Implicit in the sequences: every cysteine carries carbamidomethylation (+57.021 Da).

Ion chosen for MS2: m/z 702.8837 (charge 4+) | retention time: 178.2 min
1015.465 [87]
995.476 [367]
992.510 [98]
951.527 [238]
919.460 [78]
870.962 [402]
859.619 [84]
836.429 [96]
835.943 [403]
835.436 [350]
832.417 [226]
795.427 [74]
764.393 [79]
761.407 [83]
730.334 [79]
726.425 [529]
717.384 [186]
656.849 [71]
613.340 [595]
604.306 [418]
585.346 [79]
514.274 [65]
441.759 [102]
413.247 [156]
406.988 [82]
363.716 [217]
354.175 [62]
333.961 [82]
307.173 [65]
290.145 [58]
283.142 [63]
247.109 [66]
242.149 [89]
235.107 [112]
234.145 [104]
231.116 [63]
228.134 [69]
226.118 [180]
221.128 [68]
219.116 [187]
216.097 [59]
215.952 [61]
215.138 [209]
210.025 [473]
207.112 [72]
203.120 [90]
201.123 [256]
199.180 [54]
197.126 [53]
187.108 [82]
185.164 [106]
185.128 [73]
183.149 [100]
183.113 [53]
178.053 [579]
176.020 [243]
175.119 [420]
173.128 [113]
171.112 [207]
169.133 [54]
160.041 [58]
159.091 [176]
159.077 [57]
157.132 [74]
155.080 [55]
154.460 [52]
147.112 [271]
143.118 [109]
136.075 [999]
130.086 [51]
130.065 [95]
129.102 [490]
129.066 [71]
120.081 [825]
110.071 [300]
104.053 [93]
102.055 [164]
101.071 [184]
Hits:
1. RGGGSVVIVGSVAGFTRFPSLGPYNVSK - good
Modified residues: none; Chemical formula: C127H202N36O36; Theoretical neutral mass: 2807.5082 Da; Mass error: -0.9 ppm; Share of listed intensity explained: 44%; Cleavages seen: 10 of 27; From protein: Dehydrogenase/reductase SDR family member 4 (Dhrs4, Q99LB2); Order not fixed by the main ion series: R1-V6, S11-V12, G14-L21, G22-V26
Matched peaks: 136.075 is immonium Y, 120.081 is immonium F, 613.340 is b7+, 726.425 is b8+, 129.102 is y1-H2O+, 835.943 is y15++ iso1, 870.962 is y16++, 835.436 is y15++, 147.112 is y1+, 951.527 is b11-H2O+, 363.716 is b8++, 413.247 is b9++, 234.145 is y2+, 441.759 is b10++, 992.510 is y19++, 764.393 is y7+, 585.346 is a7+, 228.134 is int(VAG), 514.274 is b6+, 307.173 is b7++, 130.086 is y1-NH3+
Probably mixed in: GTGGVDTAAVADVYDISNIDR [z=3] - 159.077 is b2+, 175.119 is y1+, 216.097 is b3+, 290.145 is y2+, 604.306 is y5+, 717.384 is y6+, 730.334 is b9+, 832.417 is y7+, 995.476 is y8+, 1015.465 is b12+

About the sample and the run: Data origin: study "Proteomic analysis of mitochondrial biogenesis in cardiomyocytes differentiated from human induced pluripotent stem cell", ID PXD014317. The study covers Homo sapiens and Mus musculus. Recorded for this sample: material: heart; time: adult (90 days); extract: mitochondria-enriched protein extract. The sample was digested using trypsin. Instrument = Q Exactive.